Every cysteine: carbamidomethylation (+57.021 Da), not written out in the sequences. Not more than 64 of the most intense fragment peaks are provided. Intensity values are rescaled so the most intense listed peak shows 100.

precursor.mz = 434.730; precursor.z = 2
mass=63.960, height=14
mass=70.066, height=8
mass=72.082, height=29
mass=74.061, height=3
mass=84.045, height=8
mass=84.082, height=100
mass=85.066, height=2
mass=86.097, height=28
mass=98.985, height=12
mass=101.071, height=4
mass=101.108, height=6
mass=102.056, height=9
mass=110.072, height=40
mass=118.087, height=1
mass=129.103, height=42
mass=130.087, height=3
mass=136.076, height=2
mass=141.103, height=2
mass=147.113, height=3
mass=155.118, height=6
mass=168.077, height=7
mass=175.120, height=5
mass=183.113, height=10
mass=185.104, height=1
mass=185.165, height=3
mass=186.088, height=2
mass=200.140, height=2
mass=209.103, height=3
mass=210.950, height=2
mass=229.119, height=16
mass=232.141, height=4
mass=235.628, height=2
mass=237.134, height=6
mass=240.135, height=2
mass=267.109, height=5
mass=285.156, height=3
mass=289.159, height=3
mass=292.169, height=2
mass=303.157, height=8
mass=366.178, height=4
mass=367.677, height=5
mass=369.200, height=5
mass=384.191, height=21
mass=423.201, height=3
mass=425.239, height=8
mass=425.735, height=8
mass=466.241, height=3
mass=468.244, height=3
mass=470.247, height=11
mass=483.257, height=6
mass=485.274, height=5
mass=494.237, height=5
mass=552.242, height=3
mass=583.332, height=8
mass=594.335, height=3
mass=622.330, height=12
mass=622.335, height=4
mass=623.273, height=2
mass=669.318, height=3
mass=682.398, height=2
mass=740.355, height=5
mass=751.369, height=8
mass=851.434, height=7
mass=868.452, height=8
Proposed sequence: KAADVHEV
Chance of being right: 99%
Formula: C37H61N11O13 | Calculated mass: 867.4450 Da | From protein: Pyruvate kinase PKM (Pkm, P52480) | Location: 247-254 | Organism: Mus musculus | Peptide ends: one end was not made by the enzyme
Fragment annotation: Imm-V (72.08), Imm-E-18 (84.05), Imm-K-17 (84.08), a1 (101.11), Imm-E (102.06), Imm-H (110.07), y1 (118.09), b2-17 (183.11), b2 (200.14), y2-18 (229.12), b6-17^2+ (303.16), y3-18 (366.18), b7-17^2+ (367.68), y3 (384.19), internal ADVH (423.20), b5-17 (468.24), y4 (483.26), b5 (485.27), a6 (594.34), b6 (622.33), y6 (669.32), y7 (740.36), b7 (751.37), prec (868.45)

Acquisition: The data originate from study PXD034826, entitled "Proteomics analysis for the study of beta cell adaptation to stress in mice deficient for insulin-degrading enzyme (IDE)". This sample is of Mus musculus origin. The sample: strain: NOD; material: pancreatic islets. Peptides were produced with trypsin as the protease. Acquisition instrument: timsTOF. Fragment m/z values are singly charged equivalents where a charge could be assigned, and as recorded otherwise.